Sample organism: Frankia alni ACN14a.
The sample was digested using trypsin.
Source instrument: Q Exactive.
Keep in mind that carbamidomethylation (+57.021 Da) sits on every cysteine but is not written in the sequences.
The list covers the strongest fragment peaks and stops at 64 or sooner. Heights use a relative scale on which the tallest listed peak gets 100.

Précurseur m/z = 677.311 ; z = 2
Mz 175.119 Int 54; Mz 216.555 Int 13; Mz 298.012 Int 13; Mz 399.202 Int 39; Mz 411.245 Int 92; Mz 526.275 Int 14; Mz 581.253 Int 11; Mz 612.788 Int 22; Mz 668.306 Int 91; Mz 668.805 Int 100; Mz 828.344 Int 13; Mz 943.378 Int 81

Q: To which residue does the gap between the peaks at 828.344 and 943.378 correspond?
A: Delta = 115.034; match: aspartate (D) (residue mass 115.027).

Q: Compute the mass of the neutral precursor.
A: Subtract 1.00728 from the m/z and multiply the result by 2: 1352.607 Da.

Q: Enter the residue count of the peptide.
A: The peptide has 11 residues.

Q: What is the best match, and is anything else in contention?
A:
  EQSPDRDDHVR - confident

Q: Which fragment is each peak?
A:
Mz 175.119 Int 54 y1; Mz 216.555 Int 13 ?; Mz 298.012 Int 13 ?; Mz 399.202 Int 39 y6++; Mz 411.245 Int 92 y3; Mz 526.275 Int 14 y4; Mz 581.253 Int 11 b10-H2O++; Mz 612.788 Int 22 y10++; Mz 668.306 Int 91 parent-H2O++; Mz 668.805 Int 100 parent-NH3++; Mz 828.344 Int 13 b7; Mz 943.378 Int 81 b8

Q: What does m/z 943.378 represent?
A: m/z 943.378 = b8; the first 8 residues (EQSPDRDD), charge 1+.

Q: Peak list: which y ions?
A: y1, y3, y4, y6 and y10.

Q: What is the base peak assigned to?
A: The ion parent-NH3++ gives the peak at m/z 668.805; it corresponds to the whole peptide after loss of ammonia.